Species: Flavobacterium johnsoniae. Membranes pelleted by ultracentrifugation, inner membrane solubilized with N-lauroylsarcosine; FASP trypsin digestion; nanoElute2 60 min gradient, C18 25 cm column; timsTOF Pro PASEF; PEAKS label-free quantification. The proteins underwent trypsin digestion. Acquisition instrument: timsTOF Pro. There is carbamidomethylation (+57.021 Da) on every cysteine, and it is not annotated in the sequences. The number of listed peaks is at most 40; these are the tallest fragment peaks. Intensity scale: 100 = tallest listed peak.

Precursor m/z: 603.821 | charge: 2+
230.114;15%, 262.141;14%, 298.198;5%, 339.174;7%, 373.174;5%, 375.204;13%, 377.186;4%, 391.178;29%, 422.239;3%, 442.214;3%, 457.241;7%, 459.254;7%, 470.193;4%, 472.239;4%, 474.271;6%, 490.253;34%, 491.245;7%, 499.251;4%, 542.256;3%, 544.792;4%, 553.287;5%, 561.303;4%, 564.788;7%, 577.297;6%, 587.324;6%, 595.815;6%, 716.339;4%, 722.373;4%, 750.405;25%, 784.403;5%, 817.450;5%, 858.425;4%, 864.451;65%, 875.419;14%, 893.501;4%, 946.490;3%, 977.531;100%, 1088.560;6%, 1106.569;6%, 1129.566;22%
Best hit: TQINFIVEDK (prob. 0.99)
Modified residues: none | Chemical formula: C54H87N13O18 | Calculated monoisotopic mass: 1205.6292 Da | Backbone bonds with an ion: 6 of 9 | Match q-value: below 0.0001 | Measured neutral mass: 1205.627 Da | Stretches of unproven order: T1-Q2, F5-I6, D9-K10
Peaks accounted for: 230.114 (b2) | 262.141 (y2) | 373.174 (y3-H2O) | 375.204 (internal INF) | 391.178 (y3) | 457.241 (b4) | 472.239 (y4-H2O) | 474.271 (internal NFIV) | 490.253 (y4) | 544.792 (y9-NH3++) | 750.405 (y6) | 864.451 (y7) | 977.531 (y8) | 1088.560 (y9-NH3)